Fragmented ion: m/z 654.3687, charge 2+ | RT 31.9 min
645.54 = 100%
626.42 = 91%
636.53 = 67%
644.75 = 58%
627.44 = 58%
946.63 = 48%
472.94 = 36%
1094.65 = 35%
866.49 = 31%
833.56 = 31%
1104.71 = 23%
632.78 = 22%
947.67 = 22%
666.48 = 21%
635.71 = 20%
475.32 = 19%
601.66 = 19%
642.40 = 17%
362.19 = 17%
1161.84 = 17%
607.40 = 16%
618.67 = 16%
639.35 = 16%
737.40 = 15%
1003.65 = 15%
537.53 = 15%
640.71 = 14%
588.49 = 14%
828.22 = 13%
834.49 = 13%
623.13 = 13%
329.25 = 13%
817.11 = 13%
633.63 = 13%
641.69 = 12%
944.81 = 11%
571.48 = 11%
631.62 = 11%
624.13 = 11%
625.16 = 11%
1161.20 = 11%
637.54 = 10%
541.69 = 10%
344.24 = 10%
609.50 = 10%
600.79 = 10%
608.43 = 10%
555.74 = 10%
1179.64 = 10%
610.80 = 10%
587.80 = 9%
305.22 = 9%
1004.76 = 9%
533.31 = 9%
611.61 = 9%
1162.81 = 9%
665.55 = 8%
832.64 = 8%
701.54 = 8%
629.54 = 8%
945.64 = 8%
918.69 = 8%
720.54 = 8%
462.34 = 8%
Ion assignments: 305.22 y3, 344.24 y4-H2O, 362.19 y4, 472.94 y9 2+, 475.32 y5, 537.53 y10 2+, 571.48 y6-NH3, 588.49 y6, 607.40 b5, 645.54 p-H2O 2+, 701.54 y7, 720.54 b6, 833.56 b7, 834.49 b7 M+1, 918.69 a8, 944.81 y9, 945.64 y9 M+1, 946.63 b8, 947.67 b8 M+1, 1003.65 b9, 1004.76 b9 M+1, 1104.71 b10, 1161.84 b11, 1162.81 b11 M+1
Sequences that fit:
1. SFQ[Deamidated]SRLLLGTGK | 95%
Mods: deamidation on Q3
Chemical formula: C58H98N16O18
Calculated monoisotopic mass: 1306.7245 Da
Backbone bonds with an ion: 9 of 11
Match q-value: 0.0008
Protein: Thiazole synthase (thiG, O31618)
Neutral mass: 1306.723 Da
Order taken from the database: S1-F2, S4-R5

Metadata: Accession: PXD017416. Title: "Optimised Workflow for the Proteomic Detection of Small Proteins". Material from Bacillus subtilis subsp. subtilis str. 168 was analysed. Sample details: strain: 168 trp+; material: cells (intracellular proteins); extract: Lys-C digest; method: LTQ Orbitrap Elite, CID. Fragmentation: CID. The fragment scans are low resolution (about ±0.5 m/z).